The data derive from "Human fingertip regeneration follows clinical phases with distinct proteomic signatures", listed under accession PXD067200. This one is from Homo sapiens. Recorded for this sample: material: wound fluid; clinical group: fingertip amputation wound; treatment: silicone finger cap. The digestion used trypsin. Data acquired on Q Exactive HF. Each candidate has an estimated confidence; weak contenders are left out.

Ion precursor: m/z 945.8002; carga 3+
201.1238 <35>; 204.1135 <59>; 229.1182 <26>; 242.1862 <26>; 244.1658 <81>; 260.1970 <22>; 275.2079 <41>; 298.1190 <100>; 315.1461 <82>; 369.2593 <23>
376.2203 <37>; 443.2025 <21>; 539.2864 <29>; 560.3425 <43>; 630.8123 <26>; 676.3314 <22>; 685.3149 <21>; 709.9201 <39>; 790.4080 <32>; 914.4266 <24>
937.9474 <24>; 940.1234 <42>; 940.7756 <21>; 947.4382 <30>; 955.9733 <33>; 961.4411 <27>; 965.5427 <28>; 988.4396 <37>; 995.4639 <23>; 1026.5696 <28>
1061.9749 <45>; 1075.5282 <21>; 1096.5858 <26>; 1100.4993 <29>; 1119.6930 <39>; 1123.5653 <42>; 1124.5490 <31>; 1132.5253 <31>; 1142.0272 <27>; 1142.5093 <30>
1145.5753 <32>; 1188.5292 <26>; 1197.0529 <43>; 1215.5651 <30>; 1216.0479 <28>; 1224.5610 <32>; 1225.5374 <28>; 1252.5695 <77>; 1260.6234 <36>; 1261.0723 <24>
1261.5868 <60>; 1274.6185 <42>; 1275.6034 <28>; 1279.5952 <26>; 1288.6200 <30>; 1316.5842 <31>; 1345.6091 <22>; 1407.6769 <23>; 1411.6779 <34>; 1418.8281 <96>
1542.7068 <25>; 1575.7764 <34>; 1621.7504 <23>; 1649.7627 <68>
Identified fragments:
* 275.2079 = y2
* 1123.5653 = y9
* 1260.6234 = y10
* 630.8123 = y10++
* 1407.6769 = y11
* 369.2593 = b3
* 376.2203 = b6++
* 965.5427 = b8
* 1096.5858 = b9
* 1575.7764 = b13
* 914.4266 = b15++
* 1100.4993 = b18++
* 1224.5610 = b20++
* 1225.5374 = y20-NH3++
* 1411.6779 = b12-NH3
* 1142.0272 = b19-H2O++
* 1142.5093 = b19-NH3++
* 1215.5651 = b20-H2O++
* 1216.0479 = b20-NH3++
* 940.1234 = parent-NH3+++
ID: LVRPE[+57.0215]VDVMC[+57.0215]TAFHDNEETFLKK (35%); or LVRPEVD[+57.0215]VMC[+57.0215]TAFHDNEETFLKK (35%)
Too few site-determining ions to place the modification firmly.
Neutral mass: 2834.379 Da